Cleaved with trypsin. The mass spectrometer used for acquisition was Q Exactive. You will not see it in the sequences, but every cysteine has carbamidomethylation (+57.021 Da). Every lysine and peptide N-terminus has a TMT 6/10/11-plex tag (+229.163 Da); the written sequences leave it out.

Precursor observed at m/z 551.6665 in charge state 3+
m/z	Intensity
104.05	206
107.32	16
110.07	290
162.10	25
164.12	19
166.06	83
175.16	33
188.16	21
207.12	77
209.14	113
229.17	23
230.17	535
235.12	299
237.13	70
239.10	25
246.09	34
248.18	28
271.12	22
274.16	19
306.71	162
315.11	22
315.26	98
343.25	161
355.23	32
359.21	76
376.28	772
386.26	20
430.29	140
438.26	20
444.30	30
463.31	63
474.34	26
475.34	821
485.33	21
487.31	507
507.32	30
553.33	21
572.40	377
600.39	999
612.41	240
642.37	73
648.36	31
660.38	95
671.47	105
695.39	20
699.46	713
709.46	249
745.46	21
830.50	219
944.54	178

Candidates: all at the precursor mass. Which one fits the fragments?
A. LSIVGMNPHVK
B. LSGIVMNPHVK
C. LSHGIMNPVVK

Answer: B

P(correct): 0.99
Assigned peaks:
- Imm-M, 104.05
- Imm-H, 110.07
- internal PH-CO, 207.12
- internal HV-CO, 209.14
- cleaved tag, 230.17
- internal PH, 235.12
- internal HV, 237.13
- internal MN, 246.09
- y3²⁺, 306.71
- a1, 315.26
- b1, 343.25
- y4²⁺, 355.23
- y1, 376.28
- b2, 430.29
- y2, 475.34
- b3, 487.31
- a4, 572.40
- b4, 600.39
- y3, 612.41
- a5, 671.47
- b5, 699.46
- y4, 709.46
- b6, 830.50
- b7, 944.54